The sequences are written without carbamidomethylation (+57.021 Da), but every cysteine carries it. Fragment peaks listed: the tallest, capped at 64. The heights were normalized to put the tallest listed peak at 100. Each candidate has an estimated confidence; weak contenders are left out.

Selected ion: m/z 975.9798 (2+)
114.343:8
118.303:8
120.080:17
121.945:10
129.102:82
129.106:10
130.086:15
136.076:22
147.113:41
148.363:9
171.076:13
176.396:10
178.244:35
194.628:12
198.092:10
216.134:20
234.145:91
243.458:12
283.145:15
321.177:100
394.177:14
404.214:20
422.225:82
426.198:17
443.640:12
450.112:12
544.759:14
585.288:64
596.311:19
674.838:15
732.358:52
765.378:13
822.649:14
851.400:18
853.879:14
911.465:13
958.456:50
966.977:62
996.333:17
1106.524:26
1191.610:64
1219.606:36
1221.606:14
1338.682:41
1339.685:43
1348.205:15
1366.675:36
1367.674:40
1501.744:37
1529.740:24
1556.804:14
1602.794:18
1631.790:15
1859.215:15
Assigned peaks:
m/z 120.080: imm F
m/z 129.102: y1-H2O
m/z 130.086: y1-NH3
m/z 136.076: imm Y
m/z 147.113: y1
m/z 216.134: y2-H2O
m/z 234.145: y2
m/z 321.177: y3
m/z 404.214: y4-H2O
m/z 422.225: y4
m/z 426.198: b4-H2O
m/z 544.759: b9-H2O++
m/z 585.288: y5
m/z 674.838: b11-H2O++
m/z 732.358: y6
m/z 765.378: b12++
m/z 911.465: y15++
m/z 966.977: p-H2O++
m/z 1106.524: b9
m/z 1191.610: a10
m/z 1219.606: b10
m/z 1338.682: a11
m/z 1339.685: a11 M+1
m/z 1366.675: b11
m/z 1367.674: b11 M+1
m/z 1501.744: a12
m/z 1529.740: b12
Candidate: EGKETNRYQIFYTSSK
Estimated confidence: 99%
Calculated monoisotopic mass: 1949.9483 Da | Precursor error: -1.7 ppm | Explained intensity: 72% | Cleavages seen: 8 of 15 | Stretches of unproven order: G2-Q9

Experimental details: This sample is of Prevotella intermedia ATCC 25611 = DSM 20706 origin. Sample details: strain: ATCC 25611; medium: brain-heart infusion and tryptic soy broth with hemin, vitamin K and cysteine; time: 24 h growth. The digestion used trypsin. Acquired on Orbitrap Fusion Lumos.